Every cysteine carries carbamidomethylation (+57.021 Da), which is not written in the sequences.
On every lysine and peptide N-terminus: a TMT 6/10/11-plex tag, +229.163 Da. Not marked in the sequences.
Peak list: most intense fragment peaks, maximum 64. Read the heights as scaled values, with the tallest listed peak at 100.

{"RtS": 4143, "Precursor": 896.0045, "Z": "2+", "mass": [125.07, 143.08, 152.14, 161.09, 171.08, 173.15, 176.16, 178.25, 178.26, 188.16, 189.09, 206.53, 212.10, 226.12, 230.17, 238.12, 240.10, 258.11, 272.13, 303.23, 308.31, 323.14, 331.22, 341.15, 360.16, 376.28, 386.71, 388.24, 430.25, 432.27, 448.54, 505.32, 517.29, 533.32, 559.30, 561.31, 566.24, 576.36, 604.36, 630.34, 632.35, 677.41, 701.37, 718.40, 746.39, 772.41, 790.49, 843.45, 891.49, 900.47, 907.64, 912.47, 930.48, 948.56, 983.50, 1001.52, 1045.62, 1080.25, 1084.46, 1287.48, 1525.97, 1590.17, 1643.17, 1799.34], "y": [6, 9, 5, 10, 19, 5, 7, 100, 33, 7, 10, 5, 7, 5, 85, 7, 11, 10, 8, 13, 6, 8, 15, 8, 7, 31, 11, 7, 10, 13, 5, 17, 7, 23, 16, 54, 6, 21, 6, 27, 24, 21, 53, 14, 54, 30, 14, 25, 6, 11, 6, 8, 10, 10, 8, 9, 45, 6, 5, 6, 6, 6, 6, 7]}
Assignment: TTEANPGTLTAEK (high, 99%)
Modifications: only the fixed ones
Molecular formula: C71[13C]8H133N17[15N]2O27
Precursor mass error: +6.5 ppm
Share of listed intensity explained: 49%
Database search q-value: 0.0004
Organism: Desulfitobacterium hafniense
Order not fixed by the main ion series: none
Fragment ions: 230.17: tag ion; 303.23: a1; 331.22: b1; 376.28: y1; 432.27: b2; 505.32: y2; 533.32: a3; 561.31: b3; 576.36: y3; 604.36: a4; 632.35: b4; 677.41: y4; 718.40: a5; 746.39: b5; 790.49: y5; 843.45: b6; 900.47: b7; 948.56: y7; 983.50: b8-H2O; 1001.52: b8; 1045.62: y8

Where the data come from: The biological material was derived from Desulfitobacterium hafniense DCB-2. The sample: strain: DCB-2; material: cells; extract: OFF-Gel peptide fraction; fraction: 02. Protein digestion was performed with trypsin. MS/MS on Orbitrap Fusion Lumos, fragmentation by HCD.